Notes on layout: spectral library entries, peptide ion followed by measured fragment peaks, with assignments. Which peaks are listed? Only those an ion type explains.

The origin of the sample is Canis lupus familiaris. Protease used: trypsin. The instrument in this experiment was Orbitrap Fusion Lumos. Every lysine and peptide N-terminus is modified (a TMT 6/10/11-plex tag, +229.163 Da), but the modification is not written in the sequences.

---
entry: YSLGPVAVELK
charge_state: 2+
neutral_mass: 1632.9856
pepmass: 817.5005
mzs: [230.170, 365.238, 376.276, 393.233, 480.266, 489.360, 565.357, 593.350, 618.403, 650.372, 717.472, 788.508, 846.492, 917.528, 984.635, 1016.593, 1041.649, 1145.644, 1154.735, 1241.764]
intensities: [100, 19, 58, 52, 65, 39, 21, 34, 30, 53, 28, 33, 27, 32, 16, 21, 46, 23, 18, 24]
ion: ["whole tag", "a1", "y1", "b1", "b2", "y2", "a3", "b3", "y3", "b4", "y4", "y5", "b6", "b7", "y7", "b8", "y8", "b9", "y9", "y10"]
Chance of being right: 99%